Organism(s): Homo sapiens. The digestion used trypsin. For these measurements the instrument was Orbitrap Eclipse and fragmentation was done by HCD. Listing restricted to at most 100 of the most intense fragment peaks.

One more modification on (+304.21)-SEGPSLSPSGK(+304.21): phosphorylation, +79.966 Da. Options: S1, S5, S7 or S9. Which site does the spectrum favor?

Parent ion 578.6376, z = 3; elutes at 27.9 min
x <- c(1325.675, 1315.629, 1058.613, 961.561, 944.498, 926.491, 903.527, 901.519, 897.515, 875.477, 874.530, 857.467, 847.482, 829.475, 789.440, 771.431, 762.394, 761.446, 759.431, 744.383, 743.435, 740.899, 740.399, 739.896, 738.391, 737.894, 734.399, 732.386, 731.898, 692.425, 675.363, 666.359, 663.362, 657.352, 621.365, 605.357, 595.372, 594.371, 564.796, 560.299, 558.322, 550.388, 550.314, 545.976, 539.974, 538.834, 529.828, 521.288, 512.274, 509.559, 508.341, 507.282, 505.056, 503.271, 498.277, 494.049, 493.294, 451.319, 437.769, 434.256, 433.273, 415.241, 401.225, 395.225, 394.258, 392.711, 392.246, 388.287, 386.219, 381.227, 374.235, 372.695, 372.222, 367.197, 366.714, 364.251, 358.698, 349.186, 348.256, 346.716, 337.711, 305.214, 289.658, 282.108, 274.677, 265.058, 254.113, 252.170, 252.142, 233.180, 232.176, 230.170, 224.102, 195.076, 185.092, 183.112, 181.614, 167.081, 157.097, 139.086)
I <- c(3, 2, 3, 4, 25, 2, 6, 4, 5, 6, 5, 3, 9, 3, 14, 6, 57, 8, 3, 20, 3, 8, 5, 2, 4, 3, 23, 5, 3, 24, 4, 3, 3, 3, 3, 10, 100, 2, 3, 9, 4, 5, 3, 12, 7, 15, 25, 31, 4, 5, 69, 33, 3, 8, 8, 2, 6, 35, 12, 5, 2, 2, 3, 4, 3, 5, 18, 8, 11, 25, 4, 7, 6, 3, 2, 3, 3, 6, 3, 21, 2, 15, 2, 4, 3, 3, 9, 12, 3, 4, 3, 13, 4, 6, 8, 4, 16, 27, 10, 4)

The observation of b5 at 762.394 and b6 at 875.477 is consistent with S7 and inconsistent with S5. With the modification on S7 there is a fit to y4++ at 346.716, y3 at 595.372 and y4 at 692.425; with it on S9 there is not. A fit to b1 at 392.246, b2 at 521.288 and b5 at 762.394 is obtained with S7 and not with S1. The site turns out to be S7: (+304.21)-SEGPSLS(+79.97)PSGK(+304.21).

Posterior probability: 99%
Assigned peaks:
451.319: y1
508.341: y2
595.372: y3
692.425: y4
346.716: y4++
392.246: b1
521.288: b2
675.363: b4
762.394: b5
875.477: b6
337.711: y4-H2O++
761.446: y5-H3PO4
381.227: y5-H3PO4++
874.530: y6-H3PO4
437.769: y6-H3PO4++
961.561: y7-H3PO4
1058.613: y8-H3PO4
558.322: y9-H3PO4++
560.299: b3-H2O
657.352: b4-H2O
744.383: b5-H2O
857.467: b6-H2O
944.498: b7-H3PO4
364.251: a1
493.294: a2
550.314: a3
734.399: a5
847.482: a6
545.976: precursor-H3PO4+++
157.097: PS-CO internal
167.081: PS-H2O internal
185.092: PS internal
265.058: S(+79.97)P internal
305.214: cleaved tag